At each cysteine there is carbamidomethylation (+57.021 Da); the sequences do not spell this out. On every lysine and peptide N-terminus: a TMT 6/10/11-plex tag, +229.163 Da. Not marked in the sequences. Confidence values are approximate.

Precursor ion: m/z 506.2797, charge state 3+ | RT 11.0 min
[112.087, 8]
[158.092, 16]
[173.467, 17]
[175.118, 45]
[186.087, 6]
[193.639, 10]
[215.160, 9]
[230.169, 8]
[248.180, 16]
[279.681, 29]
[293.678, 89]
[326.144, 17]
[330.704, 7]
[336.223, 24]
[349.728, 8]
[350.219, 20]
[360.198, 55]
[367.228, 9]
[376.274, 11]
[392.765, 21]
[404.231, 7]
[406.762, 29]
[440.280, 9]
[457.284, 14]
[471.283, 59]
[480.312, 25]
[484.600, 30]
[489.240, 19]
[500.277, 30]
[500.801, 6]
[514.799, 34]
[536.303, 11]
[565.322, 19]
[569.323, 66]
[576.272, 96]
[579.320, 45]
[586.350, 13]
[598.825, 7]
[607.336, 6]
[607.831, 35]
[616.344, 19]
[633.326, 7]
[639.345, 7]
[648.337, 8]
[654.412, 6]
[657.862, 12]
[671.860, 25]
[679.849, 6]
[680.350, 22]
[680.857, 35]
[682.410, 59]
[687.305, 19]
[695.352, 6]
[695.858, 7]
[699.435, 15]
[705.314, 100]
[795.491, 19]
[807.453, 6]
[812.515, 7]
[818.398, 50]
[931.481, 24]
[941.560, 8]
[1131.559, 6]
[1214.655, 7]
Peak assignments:
y1 +R	175.118
y3 +GQ	360.198
y4 +E	489.240
y5 +S	576.272
y6 +E	705.314
y7 +L	818.398
y8 +I	931.481
y10 +AE	1131.559
b1++ +R	193.639
b3 +AE	586.350
b3++	293.678
b4 +I	699.435
b4++	350.219
b5 +L	812.515
b5++	406.762
b6 +E	941.560
b6++	471.283
b7++ +S	514.799
b8++ +E	579.320
b9 +G	1214.655
b9++	607.831
b10++ +Q	671.860
y1-NH3	158.092
y6-H2O	687.305
b2-NH3	440.280
b3-NH3	569.323
b4-NH3	682.410
b5-NH3	795.491
b9-H2O++	598.825
precursor-H2O+++	500.277
GQ internal	186.087
imm R-NH3	112.087
intact tag	230.169
Ranked matches: {"RAEILESEGQR": 0.99}
Mods: only the fixed ones; Error: -2.3 ppm; Intensity explained: 71%; Source protein: Prohibitin-like protein (CTHT_0041710, G0SAB8)

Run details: Sample from Thermochaetoides thermophila. Digest: trypsin. Data were collected with HCD fragmentation on Q Exactive Plus.